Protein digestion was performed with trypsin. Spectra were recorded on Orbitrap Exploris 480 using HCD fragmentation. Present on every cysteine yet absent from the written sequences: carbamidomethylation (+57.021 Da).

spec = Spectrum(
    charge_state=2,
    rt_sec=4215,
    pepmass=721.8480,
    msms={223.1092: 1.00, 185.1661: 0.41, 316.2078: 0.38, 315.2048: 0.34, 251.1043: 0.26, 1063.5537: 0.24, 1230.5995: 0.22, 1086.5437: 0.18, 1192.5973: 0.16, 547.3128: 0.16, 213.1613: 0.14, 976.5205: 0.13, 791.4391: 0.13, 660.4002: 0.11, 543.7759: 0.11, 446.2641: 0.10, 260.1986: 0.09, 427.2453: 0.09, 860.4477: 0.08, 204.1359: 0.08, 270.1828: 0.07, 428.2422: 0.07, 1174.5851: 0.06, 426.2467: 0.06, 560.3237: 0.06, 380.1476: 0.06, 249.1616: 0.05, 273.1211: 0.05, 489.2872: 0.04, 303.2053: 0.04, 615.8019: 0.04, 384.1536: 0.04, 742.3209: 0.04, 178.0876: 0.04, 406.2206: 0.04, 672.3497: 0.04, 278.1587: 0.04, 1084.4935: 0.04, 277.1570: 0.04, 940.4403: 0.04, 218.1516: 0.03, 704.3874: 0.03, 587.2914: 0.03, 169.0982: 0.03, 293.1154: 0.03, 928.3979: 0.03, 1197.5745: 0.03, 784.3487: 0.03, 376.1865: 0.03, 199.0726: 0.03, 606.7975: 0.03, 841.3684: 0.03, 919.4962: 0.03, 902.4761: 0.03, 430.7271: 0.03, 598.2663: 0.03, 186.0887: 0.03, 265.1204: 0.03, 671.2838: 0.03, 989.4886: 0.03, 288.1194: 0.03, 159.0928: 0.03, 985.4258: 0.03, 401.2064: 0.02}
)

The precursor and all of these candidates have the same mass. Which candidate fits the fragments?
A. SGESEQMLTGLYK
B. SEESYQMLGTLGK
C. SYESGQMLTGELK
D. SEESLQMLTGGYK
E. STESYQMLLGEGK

C; SYESGQMLTGELK.

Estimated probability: 0.99
Peak identities: {"int. GQ": 186.0887, "a2": 223.1092, "b2": 251.1043, "y2": 260.1986, "int. YE-CO": 265.1204, "int. SGQ": 273.1211, "int. TGE": 288.1194, "int. YE": 293.1154, "b3": 380.1476, "int. LTGE": 401.2064, "y4": 446.2641, "y5": 547.3128, "y6": 660.4002, "y7": 791.4391, "y8-NH3": 902.4761, "y8": 919.4962, "y9": 976.5205, "y10": 1063.5537, "y11-H2O": 1174.5851, "y11": 1192.5973}
Probably co-isolated: VIGSPEHYAWGVK, charge 2, m/z 721.88; its peaks: b2 213.1613, b3 270.1828, y3 303.2053, y4 489.2872, y5 560.3237, y7 860.4477, y8 989.4886, y9 1086.5437, b11 1197.5745, y11 1230.5995